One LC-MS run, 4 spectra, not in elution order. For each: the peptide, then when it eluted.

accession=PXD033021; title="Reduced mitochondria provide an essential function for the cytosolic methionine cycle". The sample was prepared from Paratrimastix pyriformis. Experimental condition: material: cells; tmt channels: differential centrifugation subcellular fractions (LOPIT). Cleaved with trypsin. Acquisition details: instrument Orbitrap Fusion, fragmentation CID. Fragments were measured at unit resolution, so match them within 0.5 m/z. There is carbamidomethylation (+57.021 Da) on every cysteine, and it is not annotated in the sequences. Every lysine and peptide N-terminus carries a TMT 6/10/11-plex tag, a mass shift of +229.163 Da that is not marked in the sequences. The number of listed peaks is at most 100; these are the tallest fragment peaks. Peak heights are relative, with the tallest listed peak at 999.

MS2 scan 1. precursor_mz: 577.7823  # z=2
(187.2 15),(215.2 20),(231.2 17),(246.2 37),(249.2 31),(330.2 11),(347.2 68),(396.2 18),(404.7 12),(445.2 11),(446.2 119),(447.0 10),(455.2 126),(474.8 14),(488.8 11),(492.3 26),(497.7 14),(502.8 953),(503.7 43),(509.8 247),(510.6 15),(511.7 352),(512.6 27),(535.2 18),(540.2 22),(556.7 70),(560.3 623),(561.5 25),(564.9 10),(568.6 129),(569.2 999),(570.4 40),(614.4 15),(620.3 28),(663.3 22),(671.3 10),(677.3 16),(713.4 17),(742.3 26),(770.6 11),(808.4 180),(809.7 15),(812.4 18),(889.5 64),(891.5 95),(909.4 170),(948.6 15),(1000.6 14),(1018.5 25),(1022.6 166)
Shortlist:
1. MMQGMTLN, 99%
Assignments:
246.2 → y2+
347.2 → y3+
492.3 → b2+
569.2 → precursor-H2O++
620.3 → b3+
663.3 → y6+
808.4 → b5+
891.5 → b6-H2O+
909.4 → b6+
1022.6 → b7+
tR = 109.6 min

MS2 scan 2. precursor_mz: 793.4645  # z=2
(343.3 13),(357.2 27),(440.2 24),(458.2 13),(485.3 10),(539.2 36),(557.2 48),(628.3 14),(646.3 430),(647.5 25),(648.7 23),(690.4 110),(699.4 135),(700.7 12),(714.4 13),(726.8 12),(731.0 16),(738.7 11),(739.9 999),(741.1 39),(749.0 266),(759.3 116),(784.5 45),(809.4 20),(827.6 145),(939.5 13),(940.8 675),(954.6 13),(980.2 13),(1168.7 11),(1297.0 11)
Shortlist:
1. LAAAGTIIPMQTVA, 99%
Assignments:
343.3 → b1+
485.3 → b3+
539.2 → b4-NH3+
646.3 → y6+
647.5 → y6+ isotope
759.3 → y7+
784.5 → precursor-H2O++
809.4 → b7-H2O+
827.6 → b7+
940.8 → b8+
1168.7 → b10+
tR = 146.0 min

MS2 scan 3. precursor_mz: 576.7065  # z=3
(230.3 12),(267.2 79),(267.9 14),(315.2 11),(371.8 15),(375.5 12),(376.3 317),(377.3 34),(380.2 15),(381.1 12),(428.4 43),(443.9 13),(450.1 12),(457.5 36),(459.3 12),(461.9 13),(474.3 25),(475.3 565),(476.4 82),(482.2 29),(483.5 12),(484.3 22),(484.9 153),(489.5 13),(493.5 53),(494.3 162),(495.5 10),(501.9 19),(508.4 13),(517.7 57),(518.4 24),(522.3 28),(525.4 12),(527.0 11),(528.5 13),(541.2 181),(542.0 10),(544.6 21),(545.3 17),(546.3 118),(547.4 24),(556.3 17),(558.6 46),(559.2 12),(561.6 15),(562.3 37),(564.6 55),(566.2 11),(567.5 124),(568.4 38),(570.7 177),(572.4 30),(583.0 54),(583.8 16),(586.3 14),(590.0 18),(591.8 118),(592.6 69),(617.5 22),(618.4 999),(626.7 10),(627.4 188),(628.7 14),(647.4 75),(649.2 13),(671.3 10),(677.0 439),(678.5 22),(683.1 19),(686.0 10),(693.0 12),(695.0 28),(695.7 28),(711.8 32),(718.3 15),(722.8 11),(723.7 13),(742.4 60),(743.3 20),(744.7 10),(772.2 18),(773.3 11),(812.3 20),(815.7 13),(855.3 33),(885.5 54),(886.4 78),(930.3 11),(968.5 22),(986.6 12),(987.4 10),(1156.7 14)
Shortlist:
1. NVDLALLLTAVK, 99%
Assignments:
376.3 → y1+
377.3 → y1+ isotope
475.3 → y2+
476.4 → y2+ isotope
484.9 → b7++ or y7-H2O++
494.3 → y7++
541.2 → b3-NH3+ or b8++
546.3 → y3+
547.4 → y3+ isotope
570.7 → precursor-H2O+++
583.0 → b9-H2O++
591.8 → b9++
618.4 → b10-H2O++
627.4 → b10++
647.4 → y4+
677.0 → b11++
742.4 → b5+
743.3 → b5+ isotope
968.5 → b7+
tR = 158.2 min

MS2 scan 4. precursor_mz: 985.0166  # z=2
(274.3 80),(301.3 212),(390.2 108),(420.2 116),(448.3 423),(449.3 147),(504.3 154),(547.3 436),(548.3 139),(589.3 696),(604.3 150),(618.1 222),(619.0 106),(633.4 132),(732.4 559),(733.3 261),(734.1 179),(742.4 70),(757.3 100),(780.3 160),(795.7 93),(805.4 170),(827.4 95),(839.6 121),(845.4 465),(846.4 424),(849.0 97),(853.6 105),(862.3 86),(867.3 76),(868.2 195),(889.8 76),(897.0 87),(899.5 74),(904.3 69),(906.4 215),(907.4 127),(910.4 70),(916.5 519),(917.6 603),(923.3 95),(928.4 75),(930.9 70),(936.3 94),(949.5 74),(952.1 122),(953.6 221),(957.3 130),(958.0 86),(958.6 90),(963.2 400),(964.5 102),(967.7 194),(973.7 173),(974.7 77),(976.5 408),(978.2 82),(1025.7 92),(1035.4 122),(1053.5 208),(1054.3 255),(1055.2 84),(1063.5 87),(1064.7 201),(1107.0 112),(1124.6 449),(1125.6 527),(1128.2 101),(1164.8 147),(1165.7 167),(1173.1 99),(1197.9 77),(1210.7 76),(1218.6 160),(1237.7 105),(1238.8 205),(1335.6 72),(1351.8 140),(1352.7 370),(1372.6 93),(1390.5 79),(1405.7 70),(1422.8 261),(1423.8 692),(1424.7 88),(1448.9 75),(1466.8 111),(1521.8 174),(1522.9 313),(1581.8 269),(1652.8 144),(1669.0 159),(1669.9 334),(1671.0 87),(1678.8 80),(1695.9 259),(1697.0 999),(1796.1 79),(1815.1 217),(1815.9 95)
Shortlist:
1. AFVANIAFTATEDDVR, 99%
Assignments:
274.3 → y2+
301.3 → b1+
420.2 → a2+
448.3 → b2+
449.3 → b2+ isotope
504.3 → y4+
547.3 → b3+
548.3 → b3+ isotope
618.1 → b4+
619.0 → b4+ isotope
633.4 → y5+
732.4 → b5+
733.3 → b5+ isotope
805.4 → y7+
827.4 → b6-H2O+
845.4 → b6+
899.5 → b7-NH3+
906.4 → y8+
907.4 → y8+ isotope
916.5 → b7+
1053.5 → y9+
1063.5 → b8+
1124.6 → y10+
1164.8 → b9+
1218.6 → b10-NH3+
1237.7 → y11+
1351.8 → y12+
1405.7 → y13-NH3+
1422.8 → y13+
1448.9 → b12-NH3+
1521.8 → y14+
1669.0 → y15+
1678.8 → b14-NH3+
1695.9 → b14+
tR = 127.9 min